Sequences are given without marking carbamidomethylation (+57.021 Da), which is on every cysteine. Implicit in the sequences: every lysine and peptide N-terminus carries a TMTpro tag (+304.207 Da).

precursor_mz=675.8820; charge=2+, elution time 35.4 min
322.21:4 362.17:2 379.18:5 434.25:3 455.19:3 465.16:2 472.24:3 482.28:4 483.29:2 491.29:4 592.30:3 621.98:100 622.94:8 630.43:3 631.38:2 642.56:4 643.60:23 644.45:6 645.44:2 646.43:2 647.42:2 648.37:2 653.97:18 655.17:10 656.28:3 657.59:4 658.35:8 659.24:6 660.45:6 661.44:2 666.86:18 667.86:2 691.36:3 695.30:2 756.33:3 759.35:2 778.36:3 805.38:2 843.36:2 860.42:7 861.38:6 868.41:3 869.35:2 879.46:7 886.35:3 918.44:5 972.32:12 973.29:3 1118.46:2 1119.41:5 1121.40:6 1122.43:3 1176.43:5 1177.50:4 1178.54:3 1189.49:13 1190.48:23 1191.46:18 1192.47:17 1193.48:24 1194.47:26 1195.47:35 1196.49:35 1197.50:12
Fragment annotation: y4 (472.24); y6 +ST (660.45); y7 +V (759.35); y8 +T (860.42); b1 +G (362.17); b2 +E (491.29); b3 +T (592.30); b4 +V (691.36); b5 +S (778.36); b6 +T (879.46); y4-17 (455.19); y8-17 (843.36); precursor-18^2 (666.86); y6+i (661.44)
Putative peptide: GETVSTPLSR, 0.99
Mods: only the fixed ones; Chemical formula: C51[13C]7H100N14[15N]2O20; Intensity explained: 11%; Backbone bonds with an ion: 6 of 9; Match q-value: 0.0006; Protein match: Unconventional myosin-VIIa (MYO7A, Q13402); Position in protein: 379-388; Observed mass: 1349.749 Da

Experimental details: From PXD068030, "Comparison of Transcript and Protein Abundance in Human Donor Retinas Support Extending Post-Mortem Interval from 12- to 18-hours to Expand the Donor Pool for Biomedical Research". Species: Homo sapiens. For digestion, trypsin was used. Note that the data were acquired on Orbitrap Eclipse with CID fragmentation. Expect fragment mass errors of up to 0.5 m/z.